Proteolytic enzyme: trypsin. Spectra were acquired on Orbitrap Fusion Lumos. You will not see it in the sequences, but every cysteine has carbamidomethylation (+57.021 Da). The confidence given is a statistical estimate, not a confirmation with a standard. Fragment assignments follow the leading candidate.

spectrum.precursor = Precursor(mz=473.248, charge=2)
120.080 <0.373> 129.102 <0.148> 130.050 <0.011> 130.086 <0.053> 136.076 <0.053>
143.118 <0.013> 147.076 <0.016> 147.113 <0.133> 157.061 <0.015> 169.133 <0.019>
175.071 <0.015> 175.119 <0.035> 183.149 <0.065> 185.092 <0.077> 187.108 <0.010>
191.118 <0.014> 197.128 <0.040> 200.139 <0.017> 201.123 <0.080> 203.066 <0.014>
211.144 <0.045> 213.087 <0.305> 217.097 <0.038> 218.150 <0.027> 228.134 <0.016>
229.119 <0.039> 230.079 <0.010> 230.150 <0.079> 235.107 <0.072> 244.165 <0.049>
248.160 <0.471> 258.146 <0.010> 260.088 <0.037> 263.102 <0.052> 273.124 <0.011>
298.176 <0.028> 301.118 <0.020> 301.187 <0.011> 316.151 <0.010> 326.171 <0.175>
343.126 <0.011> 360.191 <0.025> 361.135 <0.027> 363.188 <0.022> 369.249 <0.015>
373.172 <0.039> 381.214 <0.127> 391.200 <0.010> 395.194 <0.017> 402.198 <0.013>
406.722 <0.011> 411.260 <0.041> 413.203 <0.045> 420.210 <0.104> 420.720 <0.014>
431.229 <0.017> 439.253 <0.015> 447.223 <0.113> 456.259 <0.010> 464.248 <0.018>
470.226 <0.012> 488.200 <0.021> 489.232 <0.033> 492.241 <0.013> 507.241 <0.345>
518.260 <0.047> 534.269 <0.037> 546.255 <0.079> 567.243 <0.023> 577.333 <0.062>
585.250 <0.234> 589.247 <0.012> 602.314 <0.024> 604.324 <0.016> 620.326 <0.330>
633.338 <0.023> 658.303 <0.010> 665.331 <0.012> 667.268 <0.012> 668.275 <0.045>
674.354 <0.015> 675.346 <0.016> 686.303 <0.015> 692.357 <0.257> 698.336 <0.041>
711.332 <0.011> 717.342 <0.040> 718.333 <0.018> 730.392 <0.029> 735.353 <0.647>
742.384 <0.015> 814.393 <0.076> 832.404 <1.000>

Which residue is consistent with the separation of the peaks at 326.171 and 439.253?
The observed gap, 113.082, agrees with the residue mass of leucine or isoleucine (L/I), 113.084.

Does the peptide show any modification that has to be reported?
The answer is no.

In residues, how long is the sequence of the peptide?
Residues: 9.

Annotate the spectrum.
832.40,y8
735.35,y7
248.16,y2
507.24,y5
620.33,y6
213.09,internal-PD
585.25,internal-PDISGD
326.17,b3
129.10,y1-H2O
147.11,y1
420.21,y4
201.12,internal-IS
230.15,y2-H2O
185.09,internal-PD-CO
814.39,y8-H2O
183.15,a2
130.09,y1-NH3
413.20,internal-PDIS
211.14,b2
411.26,a4
698.34,b7
717.34,y7-H2O
373.17,internal-DISG
229.12,internal-DI
260.09,internal-SGD
489.23,y5-H2O
298.18,a3
361.14,internal-SGDT
602.31,y6-H2O
363.19,y3
464.25,p-H2O++
439.25,b4
402.20,y4-H2O
470.23,internal-PDISG
258.15,internal-ISG
316.15,internal-DIS

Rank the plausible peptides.
LPDISGDTK, 99%

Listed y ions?
y1, y2, y3, y4, y5, y6, y7 and y8.

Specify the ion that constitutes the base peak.
It is y8 at m/z 832.404: the last 8 residues (PDISGDTK), charge 1+.

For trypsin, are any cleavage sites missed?
None were missed.

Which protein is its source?
NADH dehydrogenase [ubiquinone] 1 beta subcomplex subunit 8, mitochondrial (g.9887, A0A1B6FY37, Cuerna arida), residues 71 to 79.